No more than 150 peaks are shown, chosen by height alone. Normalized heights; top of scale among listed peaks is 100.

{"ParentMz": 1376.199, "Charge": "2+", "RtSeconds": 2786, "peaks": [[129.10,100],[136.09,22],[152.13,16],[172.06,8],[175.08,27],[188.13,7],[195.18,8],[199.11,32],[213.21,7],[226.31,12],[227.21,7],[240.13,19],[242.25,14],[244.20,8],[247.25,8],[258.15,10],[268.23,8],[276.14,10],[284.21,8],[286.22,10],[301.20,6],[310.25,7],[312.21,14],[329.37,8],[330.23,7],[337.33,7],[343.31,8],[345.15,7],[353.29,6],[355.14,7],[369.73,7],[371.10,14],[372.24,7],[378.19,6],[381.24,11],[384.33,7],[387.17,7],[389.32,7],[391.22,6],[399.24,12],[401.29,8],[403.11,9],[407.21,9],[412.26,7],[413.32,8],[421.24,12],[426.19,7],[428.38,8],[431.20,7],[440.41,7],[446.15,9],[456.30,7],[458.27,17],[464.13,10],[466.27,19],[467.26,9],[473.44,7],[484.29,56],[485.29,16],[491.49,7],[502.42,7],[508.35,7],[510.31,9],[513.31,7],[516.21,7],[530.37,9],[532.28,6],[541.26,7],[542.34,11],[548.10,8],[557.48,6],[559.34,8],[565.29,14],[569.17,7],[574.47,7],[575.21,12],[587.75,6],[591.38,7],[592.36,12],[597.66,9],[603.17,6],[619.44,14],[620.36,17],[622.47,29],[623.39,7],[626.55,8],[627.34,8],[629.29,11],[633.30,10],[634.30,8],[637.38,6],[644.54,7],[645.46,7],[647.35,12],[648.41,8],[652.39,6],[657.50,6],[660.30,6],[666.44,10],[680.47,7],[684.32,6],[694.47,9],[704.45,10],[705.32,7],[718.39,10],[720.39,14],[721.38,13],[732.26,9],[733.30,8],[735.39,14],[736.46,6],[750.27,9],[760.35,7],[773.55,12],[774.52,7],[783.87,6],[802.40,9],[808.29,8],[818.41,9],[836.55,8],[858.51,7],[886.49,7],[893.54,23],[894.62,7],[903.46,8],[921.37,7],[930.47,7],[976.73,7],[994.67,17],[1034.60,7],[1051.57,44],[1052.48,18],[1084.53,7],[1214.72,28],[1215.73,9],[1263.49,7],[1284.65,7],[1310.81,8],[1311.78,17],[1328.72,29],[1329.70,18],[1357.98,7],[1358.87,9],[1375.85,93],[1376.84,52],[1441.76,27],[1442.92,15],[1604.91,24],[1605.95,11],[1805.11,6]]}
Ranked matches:
- LIKEYGNESIYLNYGTGTLGGTMTR [90%]
Modified residues: none
Molecular formula: C121H191N31O40S
Calculated mass: 2750.3585 Da
Share of listed intensity explained: 33%
Bond coverage: 19 of 24
Protein's organism: Escherichia coli
Neutral mass: 2750.383 Da
Residues whose order the peaks leave open: L1-E4, N7-E8, S9-I10
Peak identities:
immonium Y	136.09
y1	175.08
a2	199.11
y2	276.14
b3-18	337.33
y3-18	389.32
y3	407.21
b4	484.29
b4 M+1	485.29
y4	508.35
y5	565.29
a5	619.44
y6	622.47
y6 M+1	623.39
b5	647.35
b6	704.45
y7	735.39
y7 M+1	736.46
b7 or y8-18	818.41
y8	836.55
y9	893.54
y9 M+1	894.62
b8-17	930.47
y10	994.67
y11	1051.57
y11 M+1	1052.48
y12	1214.72
y12 M+1	1215.73
y13	1328.72
y13 M+1	1329.70
y14	1441.76
y14 M+1	1442.92
y15	1604.91
y15 M+1	1605.95
y17	1805.11

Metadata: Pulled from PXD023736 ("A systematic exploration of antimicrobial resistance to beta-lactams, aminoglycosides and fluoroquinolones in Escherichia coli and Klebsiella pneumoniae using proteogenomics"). The sample analysed here came from Escherichia coli. Experimental condition: material: cell pellet; medium: Mueller-Hinton II broth; time: overnight culture. Enzyme used for proteolysis: trypsin. Fragment spectra were generated by HCD and measured on Orbitrap Fusion Lumos. Fragment m/z values are accurate only to about 0.5.